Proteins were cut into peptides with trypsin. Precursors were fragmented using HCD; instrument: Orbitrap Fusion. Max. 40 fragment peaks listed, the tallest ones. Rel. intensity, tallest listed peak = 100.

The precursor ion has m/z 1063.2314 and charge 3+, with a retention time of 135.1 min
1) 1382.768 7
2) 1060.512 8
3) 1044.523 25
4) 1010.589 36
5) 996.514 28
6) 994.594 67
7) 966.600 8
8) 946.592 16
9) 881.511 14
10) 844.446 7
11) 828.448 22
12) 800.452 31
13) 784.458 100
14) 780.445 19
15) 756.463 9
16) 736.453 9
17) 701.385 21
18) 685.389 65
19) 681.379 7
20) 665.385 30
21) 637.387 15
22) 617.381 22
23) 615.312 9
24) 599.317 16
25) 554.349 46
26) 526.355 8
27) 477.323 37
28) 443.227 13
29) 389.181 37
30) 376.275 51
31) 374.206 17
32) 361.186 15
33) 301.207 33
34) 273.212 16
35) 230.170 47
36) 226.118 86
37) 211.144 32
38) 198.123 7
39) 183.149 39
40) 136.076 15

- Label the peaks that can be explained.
  136.076 -> immonium Y, 183.149 -> int. PI-CO, 198.123 -> int. PQ-CO, 211.144 -> int. PI, 226.118 -> int. PQ, 230.170 -> cleaved tag, 273.212 -> a1, 301.207 -> b1, 374.206 -> int. YPL, 376.275 -> y1, 389.181 -> int. PQY, 477.323 -> y2, 526.355 -> a4, 554.349 -> b4, 599.317 -> int. PIPQY, 617.381 -> y4-CH4SO, 681.379 -> y4, 685.389 -> b5, 756.463 -> a6, 780.445 -> y5-CH4SO, 784.458 -> b6, 844.446 -> y5, 881.511 -> b7, 966.600 -> a8, 994.594 -> b8, 996.514 -> y7-CH4SO, 1060.512 -> y7, 1382.768 -> b11

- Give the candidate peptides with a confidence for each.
  [TMT6plex]-APGVMVPIPQYPLYSATISEYGM[Oxidation]TK[TMT6plex] - 85%; [TMT6plex]-APGVMVPIPQYP[Oxidation]LYSATISEYGMTK[TMT6plex] - 10%
Positional isomers that this scan does not fully resolve.

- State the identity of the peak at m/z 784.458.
  The signal at m/z 784.458 is annotated b6: the first 6 residues (APGVMV), charge 1+.

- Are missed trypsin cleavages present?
  None.

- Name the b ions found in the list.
  b1, b4, b5, b6, b7, b8 and b11.

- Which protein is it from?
  alanine transaminase (Alat, Q9VYD9), residues 259 to 283.